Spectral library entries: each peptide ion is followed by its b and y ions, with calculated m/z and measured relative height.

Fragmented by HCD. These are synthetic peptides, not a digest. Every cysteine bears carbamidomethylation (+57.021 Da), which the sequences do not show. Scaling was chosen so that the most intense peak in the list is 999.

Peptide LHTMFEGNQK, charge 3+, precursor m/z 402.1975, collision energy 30
- 147.113/290 (y1)
- 195.111/30 (y3^2)
- 251.150/599 (b2)
- 275.171/140 (y2)
- 352.198/909 (b3)
- 389.214/110 (y3)
- 446.236/999 (y4)
- 483.238/330 (b4)
- 575.278/410 (y5)
- 630.307/180 (b5)
- 722.347/100 (y6)

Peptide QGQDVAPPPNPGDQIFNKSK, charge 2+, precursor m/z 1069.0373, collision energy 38
- 147.113/50 (y1)
- 186.087/283 (b2)
- 234.145/183 (y2)
- 314.146/316 (b3)
- 362.240/150 (y3)
- 429.173/366 (b4)
- 476.283/183 (y4)
- 528.241/150 (b5)
- 567.301/50 (y10^2)
- 599.278/117 (b6)
- 623.351/350 (y5)
- 624.323/50 (y11^2)
- 672.849/50 (y12^2)
- 721.375/633 (y13^2)
- 736.435/117 (y6)
- 769.902/266 (y14^2)
- 864.494/416 (y7)
- 1036.542/67 (y9)
- 1133.595/999 (y10)
- 1247.638/166 (y11)
- 1344.691/533 (y12)
- 1441.743/599 (y13)
- 1538.796/649 (y14)
- 1609.833/117 (y15)

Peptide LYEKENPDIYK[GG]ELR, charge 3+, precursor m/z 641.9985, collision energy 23
- 175.119/170 (y1)
- 277.155/290 (b2)
- 288.203/190 (y2)
- 330.195/50 (y4^2)
- 406.197/70 (b3)
- 411.727/320 (y5^2)
- 417.246/230 (y3)
- 468.269/240 (y6^2)
- 495.232/559 (b8^2)
- 534.292/20 (b4)
- 551.774/150 (b9^2)
- 574.309/250 (y8^2)
- 631.330/30 (y9^2)
- 633.306/110 (b10^2)
- 659.383/470 (y4)
- 663.335/40 (b5)
- 695.852/30 (y10^2)
- 754.375/100 (b11^2)
- 759.899/200 (y11^2)
- 777.378/230 (b6)
- 818.896/120 (b12^2)
- 822.447/839 (y5)
- 824.420/999 (y12^2)
- 875.438/100 (b13^2)
- 905.952/519 (y13^2)
- 935.531/250 (y6)
- 989.457/569 (b8)
- 1050.558/50 (y7)
- 1102.542/310 (b9)
- 1147.611/40 (y8)
- 1261.654/20 (y9)
- 1265.605/60 (b10)